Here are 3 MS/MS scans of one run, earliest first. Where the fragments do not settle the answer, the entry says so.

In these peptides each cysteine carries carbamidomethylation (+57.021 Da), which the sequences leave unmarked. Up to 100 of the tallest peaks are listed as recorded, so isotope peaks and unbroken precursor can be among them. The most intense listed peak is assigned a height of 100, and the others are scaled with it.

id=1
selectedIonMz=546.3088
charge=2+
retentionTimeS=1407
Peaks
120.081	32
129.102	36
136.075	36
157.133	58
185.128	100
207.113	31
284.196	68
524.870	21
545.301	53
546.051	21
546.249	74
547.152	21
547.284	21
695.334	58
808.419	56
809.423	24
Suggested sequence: ALVIGYGDVGK
Probability: 85%
Modifications: none
Formula: C50H82N12O15
Monoisotopic mass: 1090.6023 Da
Precursor mass error: +0.7 ppm
Backbone bonds with an ion: 3 of 10
Stretches of unproven order: A1-L2, G5-K11
Matched peaks:
y1-H2O 129.102
Y immonium 136.075
a2 157.133
b2 185.128
b3 284.196
y7 695.334
y8 808.419
y8 isotope 809.423

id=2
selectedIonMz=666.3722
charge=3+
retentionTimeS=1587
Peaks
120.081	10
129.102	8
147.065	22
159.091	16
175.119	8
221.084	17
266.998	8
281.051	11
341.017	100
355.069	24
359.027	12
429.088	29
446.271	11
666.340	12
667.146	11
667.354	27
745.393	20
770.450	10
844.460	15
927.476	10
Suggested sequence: VKAEVGEVDILVNNAGITR
Probability: 90%
Modifications: none
Formula: C86H149N25O29
Monoisotopic mass: 1996.0953 Da
Precursor mass error: -0.3 ppm
Backbone bonds with an ion: 5 of 18
Stretches of unproven order: V1-D9, N13-A15, G16-T18
Matched peaks:
y1 175.119
y4 446.271
y7 745.393
y8 844.460
b9 927.476

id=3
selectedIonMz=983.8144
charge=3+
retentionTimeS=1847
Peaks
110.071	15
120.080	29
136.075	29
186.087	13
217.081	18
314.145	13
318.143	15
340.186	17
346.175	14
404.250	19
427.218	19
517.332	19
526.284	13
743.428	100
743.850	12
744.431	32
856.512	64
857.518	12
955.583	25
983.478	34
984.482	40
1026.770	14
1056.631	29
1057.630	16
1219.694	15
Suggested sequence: GQQLFHYM[+15.9949]GTSTFSEYTVLPEISVAK
Probability: 65%
Alternative assignments: GQQIFHYM[+15.9949]GTSTFSEYTVLPEISVAK 25%
I/L variants: identical fragment masses.
Matched peaks (first sequence):
H immonium 110.071
F immonium 120.080
Y immonium 136.075
b2 186.087
int SE 217.081
b3 314.145
int LPE 340.186
y4 404.250
int PEIS 427.218
y5 517.332
int PEISV 526.284
y7 743.428
y7 isotope 744.431
y8 856.512
y8 isotope 857.518
y9 955.583
y10 1056.631
y10 isotope 1057.630
y11 1219.694

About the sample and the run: Metaproteomic analysis of biological traces recovered from historical garments to identify proteins from humans, microbes and other organisms. Thirteen textile samples were analysed. The sample: material: biological traces on historical clothing; extract: SDS-PAGE single band, trypsin digest. Protease: trypsin. MS used: Orbitrap Astral.